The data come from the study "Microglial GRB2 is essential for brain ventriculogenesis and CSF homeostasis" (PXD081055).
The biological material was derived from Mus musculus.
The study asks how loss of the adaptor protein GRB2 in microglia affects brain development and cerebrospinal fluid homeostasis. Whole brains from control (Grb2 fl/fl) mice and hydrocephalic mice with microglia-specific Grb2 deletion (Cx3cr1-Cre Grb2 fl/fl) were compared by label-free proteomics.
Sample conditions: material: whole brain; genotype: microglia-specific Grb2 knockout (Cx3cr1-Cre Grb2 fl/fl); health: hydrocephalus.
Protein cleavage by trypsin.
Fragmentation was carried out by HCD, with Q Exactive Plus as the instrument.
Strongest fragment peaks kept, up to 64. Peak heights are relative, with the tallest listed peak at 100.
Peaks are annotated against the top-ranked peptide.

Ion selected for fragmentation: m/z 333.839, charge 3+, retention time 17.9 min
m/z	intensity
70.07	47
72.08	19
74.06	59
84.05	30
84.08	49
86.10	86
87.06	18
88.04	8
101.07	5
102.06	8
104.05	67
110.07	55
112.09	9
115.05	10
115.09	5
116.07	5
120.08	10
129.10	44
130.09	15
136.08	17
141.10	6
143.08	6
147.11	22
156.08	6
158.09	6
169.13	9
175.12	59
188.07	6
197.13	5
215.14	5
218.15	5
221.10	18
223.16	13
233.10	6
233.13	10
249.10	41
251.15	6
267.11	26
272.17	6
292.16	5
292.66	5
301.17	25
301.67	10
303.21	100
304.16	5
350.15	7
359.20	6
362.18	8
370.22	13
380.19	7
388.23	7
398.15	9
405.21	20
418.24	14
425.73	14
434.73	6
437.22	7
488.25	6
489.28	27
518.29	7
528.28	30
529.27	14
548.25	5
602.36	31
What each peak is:
175.12  y1 +R
303.21  y2 +K
418.24  y3 +D
489.28  y4 +A
602.36  y5 +I
370.22  y6^2+ +H
434.73  y7^2+ +E
398.15  b3 +MEH
158.09  y1-NH3
425.73  y7-H2O^2+
233.10  a2
223.16  int HI-CO
249.10  int EH-H2O
251.15  int HI
267.11  int EH
362.18  int EHI-H2O
380.19  int EHI
437.22  int HIAD
84.05  E-H2O immonium
84.08  K-NH3 immonium
86.10  L/I immonium
88.04  D immonium
102.06  E immonium
104.05  M immonium
110.07  H immonium
112.09  R-NH3 immonium
Rank 1: MEHIADKR
Probability: 0.99
Mods: none; Calculated monoisotopic mass: 998.4967 Da; Explained intensity: 58%; Bond coverage: 7 of 7; Taxon: Mus musculus; Measured neutral mass: 998.495 Da